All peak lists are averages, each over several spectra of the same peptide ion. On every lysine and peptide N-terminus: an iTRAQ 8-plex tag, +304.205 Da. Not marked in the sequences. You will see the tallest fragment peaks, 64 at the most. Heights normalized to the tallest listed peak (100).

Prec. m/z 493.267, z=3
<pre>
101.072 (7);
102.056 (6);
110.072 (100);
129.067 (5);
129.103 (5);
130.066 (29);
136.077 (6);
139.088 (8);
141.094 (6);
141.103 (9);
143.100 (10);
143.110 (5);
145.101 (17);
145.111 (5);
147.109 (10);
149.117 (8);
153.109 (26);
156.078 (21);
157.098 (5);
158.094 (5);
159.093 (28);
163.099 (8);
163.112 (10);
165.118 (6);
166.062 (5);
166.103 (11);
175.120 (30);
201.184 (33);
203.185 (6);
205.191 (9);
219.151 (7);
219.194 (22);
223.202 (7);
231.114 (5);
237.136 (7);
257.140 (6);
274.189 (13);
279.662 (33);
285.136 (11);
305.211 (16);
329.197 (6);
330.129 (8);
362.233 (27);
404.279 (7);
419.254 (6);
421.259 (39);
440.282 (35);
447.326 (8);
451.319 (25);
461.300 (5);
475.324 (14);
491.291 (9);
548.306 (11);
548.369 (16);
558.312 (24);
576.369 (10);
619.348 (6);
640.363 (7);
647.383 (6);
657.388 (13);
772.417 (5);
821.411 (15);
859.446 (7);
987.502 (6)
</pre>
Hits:
* WGASDVHFVR [secure]
Elemental formula: C61[13C]7H100N19[15N]O17; Calculated mass: 1476.7781 Da; Share of listed intensity explained: 46%; Cleavages seen: 9 of 9; Organism: Escherichia coli; Residues whose order the peaks leave open: none
Marked peaks:
- 101.072: internal-GA-CO
- 110.072: immonium H
- 129.067: internal-GA
- 158.094: y1-NH3
- 159.093: immonium W
- 175.120: y1
- 237.136: internal-VH
- 257.140: internal-HF-CO
- 274.189: y2
- 279.662: y4^2
- 285.136: internal-HF
- 305.211: tag ion
- 329.197: y5^2
- 421.259: y3
- 491.291: b1
- 548.306: b2
- 558.312: y4
- 619.348: b3
- 640.363: y5-NH3
- 657.388: y5
- 772.417: y6
- 821.411: b5
- 859.446: y7
- 987.502: y9

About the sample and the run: Source organism: Escherichia coli. The technique used to fragment the peptides was HCD.